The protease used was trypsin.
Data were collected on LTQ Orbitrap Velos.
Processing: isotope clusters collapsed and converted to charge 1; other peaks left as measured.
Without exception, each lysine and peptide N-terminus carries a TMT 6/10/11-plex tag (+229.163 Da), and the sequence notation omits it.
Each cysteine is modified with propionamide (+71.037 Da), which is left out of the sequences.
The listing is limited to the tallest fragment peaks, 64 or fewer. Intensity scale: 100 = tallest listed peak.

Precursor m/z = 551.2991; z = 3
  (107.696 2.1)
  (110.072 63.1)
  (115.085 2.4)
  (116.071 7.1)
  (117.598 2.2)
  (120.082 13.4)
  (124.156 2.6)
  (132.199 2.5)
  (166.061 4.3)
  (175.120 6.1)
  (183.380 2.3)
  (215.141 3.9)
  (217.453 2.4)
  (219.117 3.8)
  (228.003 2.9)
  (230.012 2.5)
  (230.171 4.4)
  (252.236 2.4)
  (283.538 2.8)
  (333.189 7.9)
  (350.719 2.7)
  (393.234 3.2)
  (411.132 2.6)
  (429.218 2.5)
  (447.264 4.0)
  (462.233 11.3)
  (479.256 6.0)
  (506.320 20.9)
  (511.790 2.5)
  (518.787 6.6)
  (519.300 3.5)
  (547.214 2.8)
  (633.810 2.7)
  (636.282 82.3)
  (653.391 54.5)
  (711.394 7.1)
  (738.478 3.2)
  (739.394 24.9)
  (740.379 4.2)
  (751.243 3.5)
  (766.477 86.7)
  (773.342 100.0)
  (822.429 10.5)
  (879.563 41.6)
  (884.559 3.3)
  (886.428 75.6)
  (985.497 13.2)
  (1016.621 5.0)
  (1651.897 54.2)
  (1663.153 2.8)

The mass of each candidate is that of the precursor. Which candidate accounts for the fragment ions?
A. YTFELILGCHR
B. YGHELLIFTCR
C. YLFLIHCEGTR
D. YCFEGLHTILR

Chosen: C (YLFLIHCEGTR). Matches (b and y ions) = 3 for A, 3 for B, 13 for C and 3 for D.

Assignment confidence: 0.99
Peak labels:
175.120  y1
333.189  y3
462.233  y4
636.282  y5
773.342  y6
886.428  y7
393.234  b1
506.320  b2
653.391  b3
766.477  b4
879.563  b5
1016.621  b6
739.394  b10(2+)
738.478  a4
1651.897  precursor
110.072  H immonium
120.082  F immonium
230.171  cleaved tag